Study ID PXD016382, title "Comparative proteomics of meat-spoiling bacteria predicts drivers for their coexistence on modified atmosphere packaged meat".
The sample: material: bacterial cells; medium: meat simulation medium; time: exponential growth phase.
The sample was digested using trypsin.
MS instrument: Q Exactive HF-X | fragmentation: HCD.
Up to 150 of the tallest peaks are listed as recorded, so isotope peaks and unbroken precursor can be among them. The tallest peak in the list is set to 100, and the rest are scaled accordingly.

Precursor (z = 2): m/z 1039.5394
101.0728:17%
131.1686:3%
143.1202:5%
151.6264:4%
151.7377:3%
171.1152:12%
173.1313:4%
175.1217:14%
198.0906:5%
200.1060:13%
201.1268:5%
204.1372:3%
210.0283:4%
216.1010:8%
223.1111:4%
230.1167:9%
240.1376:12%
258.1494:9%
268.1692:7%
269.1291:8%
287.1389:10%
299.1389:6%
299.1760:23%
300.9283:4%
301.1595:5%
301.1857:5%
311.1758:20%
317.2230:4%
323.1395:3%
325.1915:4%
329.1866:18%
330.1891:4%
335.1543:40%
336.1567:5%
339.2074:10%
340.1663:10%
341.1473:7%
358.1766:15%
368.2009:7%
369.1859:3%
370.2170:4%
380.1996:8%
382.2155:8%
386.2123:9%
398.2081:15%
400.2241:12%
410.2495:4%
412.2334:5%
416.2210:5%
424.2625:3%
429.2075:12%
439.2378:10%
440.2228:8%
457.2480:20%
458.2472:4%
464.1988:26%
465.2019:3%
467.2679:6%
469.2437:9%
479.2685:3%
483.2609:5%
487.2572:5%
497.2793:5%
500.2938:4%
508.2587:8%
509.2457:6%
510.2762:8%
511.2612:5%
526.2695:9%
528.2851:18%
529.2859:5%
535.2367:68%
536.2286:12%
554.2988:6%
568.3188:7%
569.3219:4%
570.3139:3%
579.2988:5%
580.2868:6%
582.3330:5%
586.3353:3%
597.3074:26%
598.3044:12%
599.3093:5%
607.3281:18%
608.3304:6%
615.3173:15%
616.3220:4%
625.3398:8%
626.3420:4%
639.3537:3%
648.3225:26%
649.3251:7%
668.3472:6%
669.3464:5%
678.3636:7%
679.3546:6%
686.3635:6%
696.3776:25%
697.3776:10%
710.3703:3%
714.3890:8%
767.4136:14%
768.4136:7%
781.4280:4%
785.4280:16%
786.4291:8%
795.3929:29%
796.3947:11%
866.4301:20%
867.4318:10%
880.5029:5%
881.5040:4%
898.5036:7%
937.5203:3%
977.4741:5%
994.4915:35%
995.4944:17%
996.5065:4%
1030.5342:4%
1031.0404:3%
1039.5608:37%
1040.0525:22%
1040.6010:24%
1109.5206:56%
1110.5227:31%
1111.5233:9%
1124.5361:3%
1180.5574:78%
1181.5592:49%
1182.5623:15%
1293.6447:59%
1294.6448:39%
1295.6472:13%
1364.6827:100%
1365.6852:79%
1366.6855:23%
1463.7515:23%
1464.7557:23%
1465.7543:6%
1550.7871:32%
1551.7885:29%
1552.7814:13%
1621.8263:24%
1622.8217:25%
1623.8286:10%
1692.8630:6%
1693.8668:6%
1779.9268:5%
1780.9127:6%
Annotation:
ion	m/z
y1	175.1217
y2	335.1543
y3	464.1988
y4	535.2367
y5	648.3225
y6	795.3929
y7	866.4301
y8	994.4915
y9	1109.5206
y10	1180.5574
y11	1293.6447
y12	1364.6827
y13	1463.7515
y14	1550.7871
y15	1621.8263
y16	1692.8630
b2	171.1152
b3	299.1760
b4	386.2123
b5	457.2480
b6	528.2851
b7	615.3173
b8	714.3890
b9	785.4280
b10	898.5036
b4-H2O	368.2009
b4-NH3	369.1859
b5-H2O	439.2378
b5-NH3	440.2228
b6-H2O	510.2762
b6-NH3	511.2612
b7-H2O	597.3074
b8-H2O	696.3776
b9-H2O	767.4136
b10-H2O	880.5029
a2	143.1202
parent-H2O++	1030.5342
internal-QS-H2O	198.0906
internal-AQ	200.1060
internal-QS	216.1010
internal-SAA	230.1167
internal-ASV-H2O	240.1376
internal-ASV	258.1494
internal-AQS-H2O	269.1291
internal-AQS	287.1389
internal-AASV	329.1866
internal-AQSA	358.1766
Q immonium	101.0728
internal-AASV 13C	330.1891
y2 13C	336.1567
b5 13C	458.2472
y3 13C	465.2019
b6 13C	529.2859
b7 13C	616.3220
y5 13C	649.3251
b8-H2O 13C	697.3776
b9-H2O 13C	768.4136
b9 13C	786.4291
y6 13C	796.3947
y7 13C	867.4318
b10-H2O 13C	881.5040
y8 13C	995.4944
y8 13C2	996.5065
parent-H2O++ 13C	1031.0404
y9 13C	1110.5227
y9 13C2	1111.5233
y10 13C	1181.5592
y10 13C2	1182.5623
y11 13C	1294.6448
y11 13C2	1295.6472
y12 13C	1365.6852
y12 13C2	1366.6855
y13 13C	1464.7557
y13 13C2	1465.7543
y14 13C	1551.7885
y14 13C2	1552.7814
y15 13C	1622.8217
y15 13C2	1623.8286
y16 13C	1693.8668
Peptide: VAQSAASVALADQAFIAEC[Carbamidomethyl]R (99%)
Mods: carbamidomethylation on C19 | Chemical formula: C88H144N26O30S | Calculated mass: 2077.0262 Da | Matched intensity: 75% | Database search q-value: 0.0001 | Organism: Brochothrix thermosphacta | Observed mass: 2077.064 Da